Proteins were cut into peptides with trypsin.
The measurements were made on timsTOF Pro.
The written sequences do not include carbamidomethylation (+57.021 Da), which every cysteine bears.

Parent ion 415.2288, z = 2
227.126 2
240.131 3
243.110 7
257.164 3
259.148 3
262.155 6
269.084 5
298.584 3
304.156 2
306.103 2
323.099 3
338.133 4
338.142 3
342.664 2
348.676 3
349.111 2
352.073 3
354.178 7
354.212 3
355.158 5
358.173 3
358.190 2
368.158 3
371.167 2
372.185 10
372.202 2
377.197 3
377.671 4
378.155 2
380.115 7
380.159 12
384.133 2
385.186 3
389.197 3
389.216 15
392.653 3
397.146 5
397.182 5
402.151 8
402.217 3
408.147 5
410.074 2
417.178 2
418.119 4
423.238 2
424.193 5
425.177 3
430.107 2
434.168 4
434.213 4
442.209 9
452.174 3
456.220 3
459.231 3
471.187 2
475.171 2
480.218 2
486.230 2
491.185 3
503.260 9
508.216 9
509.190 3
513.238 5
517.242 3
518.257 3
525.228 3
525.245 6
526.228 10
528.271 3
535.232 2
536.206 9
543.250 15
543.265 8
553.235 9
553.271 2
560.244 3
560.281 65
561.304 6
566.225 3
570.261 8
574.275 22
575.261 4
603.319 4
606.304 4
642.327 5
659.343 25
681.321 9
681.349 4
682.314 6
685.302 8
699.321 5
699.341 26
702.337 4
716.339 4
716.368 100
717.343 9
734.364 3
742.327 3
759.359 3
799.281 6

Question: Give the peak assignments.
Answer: y3 +NQK = 389.216, y4 +N = 503.260, y5 +G = 560.281, y6 +V = 659.343, y7 +G = 716.368, y2-H2O = 257.164, y3-NH3 = 372.185, y4-NH3 = 486.230, y5-NH3 = 543.250, y6-NH3 = 642.327, y7-NH3 = 699.341, b5-H2O = 423.238, internal NQ = 243.110, internal VGNN = 385.186

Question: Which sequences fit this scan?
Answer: IGVGNNQK
P(correct): 99%

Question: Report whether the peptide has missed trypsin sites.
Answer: Missed sites: 0.

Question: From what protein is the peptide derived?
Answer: YceI-like domain protein (CCNA_02203, A0A0H3C990), residues 145 to 152.

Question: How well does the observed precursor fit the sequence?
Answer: Computed m/z 415.2300, giving -2.8 ppm error.